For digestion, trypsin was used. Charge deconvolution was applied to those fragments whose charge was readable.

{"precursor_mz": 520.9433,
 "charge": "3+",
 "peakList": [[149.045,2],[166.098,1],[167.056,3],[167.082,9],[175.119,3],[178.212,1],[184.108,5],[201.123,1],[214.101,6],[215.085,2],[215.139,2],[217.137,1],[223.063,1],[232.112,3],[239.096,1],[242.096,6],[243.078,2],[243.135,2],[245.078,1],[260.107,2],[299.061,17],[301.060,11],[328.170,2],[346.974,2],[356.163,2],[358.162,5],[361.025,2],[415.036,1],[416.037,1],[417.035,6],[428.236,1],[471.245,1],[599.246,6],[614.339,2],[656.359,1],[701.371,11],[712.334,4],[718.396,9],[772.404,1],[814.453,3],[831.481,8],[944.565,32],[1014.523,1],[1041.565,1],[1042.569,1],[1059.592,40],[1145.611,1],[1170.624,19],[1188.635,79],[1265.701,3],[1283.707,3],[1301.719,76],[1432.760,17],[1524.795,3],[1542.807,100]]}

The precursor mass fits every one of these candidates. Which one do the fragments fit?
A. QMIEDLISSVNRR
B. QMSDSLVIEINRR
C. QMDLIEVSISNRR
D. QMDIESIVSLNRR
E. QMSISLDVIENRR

Result: A, QMIEDLISSVNRR. b and y ions matched: 9 for A, 4 for B, 5 for C, 5 for D and 4 for E.

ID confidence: confident
Annotated peaks: y1 at 175.119 | y6 at 718.396 | y7 at 831.481 | y8 at 944.565 | y9 at 1059.592 | y10 at 1188.635 | y11 at 1301.719 | y12 at 1432.760 | b2 at 260.107 | y3-17 at 428.236 | y5-17 at 614.339 | y6-17 at 701.371 | y7-17 at 814.453 | y9-17 at 1042.569 | y10-18 at 1170.624 | y11-18 at 1283.707 | b2-18 at 242.096 | b2-17 at 243.078 | b3-17 at 356.163 | b5-18 at 599.246 | b6-18 at 712.334 | a2 at 232.112 | IS internal at 201.123 | IE-28 internal at 215.139 | IE internal at 243.135 | ED internal at 245.078 | IED internal at 358.162 | IEDL internal at 471.245